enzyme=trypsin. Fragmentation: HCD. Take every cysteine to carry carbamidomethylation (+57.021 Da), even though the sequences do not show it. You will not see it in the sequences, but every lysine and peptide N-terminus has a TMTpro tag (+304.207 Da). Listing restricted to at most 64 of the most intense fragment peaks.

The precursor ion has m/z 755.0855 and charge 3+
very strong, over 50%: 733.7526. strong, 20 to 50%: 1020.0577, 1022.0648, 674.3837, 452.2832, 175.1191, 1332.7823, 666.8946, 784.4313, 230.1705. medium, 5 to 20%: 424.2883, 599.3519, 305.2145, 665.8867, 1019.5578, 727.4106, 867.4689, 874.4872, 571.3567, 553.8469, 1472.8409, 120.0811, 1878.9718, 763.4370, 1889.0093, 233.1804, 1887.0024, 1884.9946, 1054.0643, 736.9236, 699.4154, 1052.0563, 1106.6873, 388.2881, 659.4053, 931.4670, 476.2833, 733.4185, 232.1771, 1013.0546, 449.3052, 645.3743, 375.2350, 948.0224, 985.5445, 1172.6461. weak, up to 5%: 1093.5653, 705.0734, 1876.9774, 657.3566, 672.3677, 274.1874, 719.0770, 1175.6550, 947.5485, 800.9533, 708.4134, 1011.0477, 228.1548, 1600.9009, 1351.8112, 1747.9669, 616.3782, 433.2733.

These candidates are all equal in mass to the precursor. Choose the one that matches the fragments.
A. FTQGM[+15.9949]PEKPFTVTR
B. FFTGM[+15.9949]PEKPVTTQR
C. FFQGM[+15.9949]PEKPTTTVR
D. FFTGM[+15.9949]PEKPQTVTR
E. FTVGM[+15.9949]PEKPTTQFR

Best fit: C

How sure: very strong
Interpreted peaks: 120.0811 is F immonium | 175.1191 is y1 | 274.1874 is y2 | 305.2145 is tag ion | 375.2350 is y3 | 424.2883 is a1 | 452.2832 is b1 | 476.2833 is y4 | 553.8469 is y7++ | 571.3567 is a2 | 599.3519 is b2 | 657.3566 is y6-NH3 | 659.4053 is internal PEK | 666.8946 is y9++ | 674.3837 is y6 | 699.4154 is a3 | 727.4106 is b3 | 733.7526 is p-CH4SO+++ | 784.4313 is b4 | 867.4689 is b5-CH4SO | 931.4670 is b5 | 1093.5653 is b7-CH4SO | 1106.6873 is y7 | 1332.7823 is y9 | 1472.8409 is y11-CH4SO | 1600.9009 is y12-CH4SO | 1747.9669 is y13-CH4SO | 1889.0093 is b11